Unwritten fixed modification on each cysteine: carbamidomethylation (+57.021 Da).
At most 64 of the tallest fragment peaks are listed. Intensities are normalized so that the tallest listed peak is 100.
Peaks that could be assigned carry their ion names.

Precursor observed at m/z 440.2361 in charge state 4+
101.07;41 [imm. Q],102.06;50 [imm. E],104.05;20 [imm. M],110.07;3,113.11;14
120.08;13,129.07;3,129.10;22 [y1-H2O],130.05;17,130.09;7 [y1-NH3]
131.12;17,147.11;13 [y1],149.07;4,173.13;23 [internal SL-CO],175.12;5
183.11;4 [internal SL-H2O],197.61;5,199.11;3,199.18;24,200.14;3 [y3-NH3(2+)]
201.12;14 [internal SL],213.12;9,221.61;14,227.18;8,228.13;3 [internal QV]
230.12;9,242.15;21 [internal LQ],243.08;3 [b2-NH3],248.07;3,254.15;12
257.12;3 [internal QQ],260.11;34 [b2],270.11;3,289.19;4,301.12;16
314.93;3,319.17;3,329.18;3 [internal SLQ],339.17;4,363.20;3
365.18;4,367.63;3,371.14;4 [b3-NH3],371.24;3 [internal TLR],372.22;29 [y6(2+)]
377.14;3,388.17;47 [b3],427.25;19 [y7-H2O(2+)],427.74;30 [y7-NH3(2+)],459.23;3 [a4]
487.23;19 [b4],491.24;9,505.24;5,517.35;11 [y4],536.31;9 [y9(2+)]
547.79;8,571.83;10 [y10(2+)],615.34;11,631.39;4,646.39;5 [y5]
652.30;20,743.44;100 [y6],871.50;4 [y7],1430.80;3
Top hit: MQQVEASLQPETLRK 99%
Chemical formula: C74H128N22O25S
Theoretical neutral mass: 1756.9142 Da
Intensity explained: 68%
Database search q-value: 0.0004
Measured neutral mass: 1756.915 Da

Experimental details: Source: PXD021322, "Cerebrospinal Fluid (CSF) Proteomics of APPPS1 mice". Sample origin: Mus musculus. Sample details: material: cerebrospinal fluid; time: adult. Peptides were produced with trypsin as the protease. Acquired on Q Exactive with HCD.